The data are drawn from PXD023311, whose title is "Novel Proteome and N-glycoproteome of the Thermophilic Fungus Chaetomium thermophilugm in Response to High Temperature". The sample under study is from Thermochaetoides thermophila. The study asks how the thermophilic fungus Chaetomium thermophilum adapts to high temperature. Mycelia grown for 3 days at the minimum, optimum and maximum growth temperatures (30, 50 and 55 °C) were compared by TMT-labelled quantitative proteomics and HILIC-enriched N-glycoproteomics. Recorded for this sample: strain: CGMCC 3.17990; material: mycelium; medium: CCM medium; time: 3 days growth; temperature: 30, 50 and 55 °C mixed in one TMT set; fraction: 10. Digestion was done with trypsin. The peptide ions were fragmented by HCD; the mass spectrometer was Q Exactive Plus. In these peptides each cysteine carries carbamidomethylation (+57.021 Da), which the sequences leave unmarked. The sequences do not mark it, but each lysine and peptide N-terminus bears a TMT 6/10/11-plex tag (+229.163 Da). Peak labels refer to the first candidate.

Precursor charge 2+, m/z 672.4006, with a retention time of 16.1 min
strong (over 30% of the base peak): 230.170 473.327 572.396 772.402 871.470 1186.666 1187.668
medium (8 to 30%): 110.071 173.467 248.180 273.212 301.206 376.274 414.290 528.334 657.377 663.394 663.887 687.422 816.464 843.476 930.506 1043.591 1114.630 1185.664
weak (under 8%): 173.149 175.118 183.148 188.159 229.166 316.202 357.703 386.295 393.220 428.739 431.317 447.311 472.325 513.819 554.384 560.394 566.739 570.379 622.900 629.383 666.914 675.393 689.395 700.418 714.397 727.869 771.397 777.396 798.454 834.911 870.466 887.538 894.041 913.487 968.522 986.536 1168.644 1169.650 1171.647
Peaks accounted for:
mz,ion
376.274,y_1
473.327,y_2
572.396,y_3
687.422,y_4
816.464,y_5
930.506,y_6
1043.591,y_7
301.206,b_1
414.290,b_2
528.334,b_3
657.377,b_4
772.402,b_5
871.470,b_6
968.522,b_7
554.384,y_3-H2O
798.454,y_5-H2O
913.487,y_6-NH3
273.212,a_1
386.295,a_2
629.383,a_4
843.476,a_6
663.394,prec-H2O^2+
663.887,prec-NH3^2+
230.170,cleaved tag
Interpretation: ALNEDVPK
Confidence in the match: confident
Alternative assignments: nothing close
Molecular formula: C54[13C]8H104N12[15N]2O18
Theoretical neutral mass: 1342.7862 Da
Precursor error: +0.3 ppm
Explained intensity: 69%
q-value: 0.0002
Organism: Chaetomium thermophilum